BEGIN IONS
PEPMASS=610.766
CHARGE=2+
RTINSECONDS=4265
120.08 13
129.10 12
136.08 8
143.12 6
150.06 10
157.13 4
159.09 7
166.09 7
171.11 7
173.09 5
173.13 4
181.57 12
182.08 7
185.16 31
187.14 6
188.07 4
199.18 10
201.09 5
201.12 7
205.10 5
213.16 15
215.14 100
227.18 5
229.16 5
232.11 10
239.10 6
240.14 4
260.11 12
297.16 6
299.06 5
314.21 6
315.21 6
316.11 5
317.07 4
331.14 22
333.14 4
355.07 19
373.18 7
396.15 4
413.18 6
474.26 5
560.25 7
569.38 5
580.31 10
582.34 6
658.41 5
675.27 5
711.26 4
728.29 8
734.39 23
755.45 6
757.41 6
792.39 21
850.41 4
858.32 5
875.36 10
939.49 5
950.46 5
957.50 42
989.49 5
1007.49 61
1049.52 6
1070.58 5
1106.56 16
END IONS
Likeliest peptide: AEDPSNNFMPV (confidence 0.99)
PTMs: none; Molecular formula: C52H77N13O19S; Backbone bonds with an ion: 5 of 10; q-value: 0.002; Taxon: Homo sapiens; Precursor neutral mass: 1219.517 Da; Cleavage: one end was not made by the enzyme; Order taken from the database: A1-E2, P4-N7, P10-V11
Annotation:
* 120.08 = immonium F
* 173.09 = a2
* 201.09 = b2
* 215.14 = y2
* 316.11 = b3
* 413.18 = internal PSNN
* 711.26 = b7-17
* 728.29 = b7
* 858.32 = b8-17
* 875.36 = b8

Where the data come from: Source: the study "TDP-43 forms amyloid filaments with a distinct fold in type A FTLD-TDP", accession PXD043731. Material from Homo sapiens was analysed. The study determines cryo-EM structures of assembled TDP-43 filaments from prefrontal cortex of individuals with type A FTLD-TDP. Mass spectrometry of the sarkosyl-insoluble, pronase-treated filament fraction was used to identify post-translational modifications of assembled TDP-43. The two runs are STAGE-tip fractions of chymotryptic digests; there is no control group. The digesting enzyme was chymotrypsin. Instrument = Orbitrap Eclipse; fragmentation = HCD.